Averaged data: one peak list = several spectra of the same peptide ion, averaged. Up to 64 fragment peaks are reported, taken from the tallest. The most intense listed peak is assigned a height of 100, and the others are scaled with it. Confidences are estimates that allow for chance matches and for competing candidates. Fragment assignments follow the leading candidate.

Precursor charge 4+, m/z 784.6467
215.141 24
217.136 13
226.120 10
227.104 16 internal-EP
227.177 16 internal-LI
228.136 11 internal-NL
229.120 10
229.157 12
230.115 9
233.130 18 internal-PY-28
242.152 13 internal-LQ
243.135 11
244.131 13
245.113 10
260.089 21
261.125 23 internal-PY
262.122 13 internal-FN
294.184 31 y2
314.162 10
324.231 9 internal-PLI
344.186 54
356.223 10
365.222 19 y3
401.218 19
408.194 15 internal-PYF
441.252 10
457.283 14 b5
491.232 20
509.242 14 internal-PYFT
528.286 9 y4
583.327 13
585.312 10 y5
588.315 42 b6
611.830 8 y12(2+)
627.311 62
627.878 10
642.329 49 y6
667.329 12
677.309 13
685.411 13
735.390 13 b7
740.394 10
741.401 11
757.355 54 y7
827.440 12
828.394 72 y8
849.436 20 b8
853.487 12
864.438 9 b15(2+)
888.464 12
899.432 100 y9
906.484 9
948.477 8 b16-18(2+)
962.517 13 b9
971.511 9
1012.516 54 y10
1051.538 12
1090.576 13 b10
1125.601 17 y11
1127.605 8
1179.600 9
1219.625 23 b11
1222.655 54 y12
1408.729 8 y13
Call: GKSALMFNLQEPYFTWPLIAADGGYAFK
Probability correct: 0.99
Other contenders: -
PTMs: none | Molecular formula: C150H215N33O39S | Matched intensity: 62% | Protein match: Maltose/maltodextrin-binding periplasmic protein (malE, P0AEX9) | Residues: 169-196 | Species: Escherichia coli | Order taken from the database: G1-L5, P12-T15, F27-K28

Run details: The sample comes from Escherichia coli. Fragmentation technique: HCD.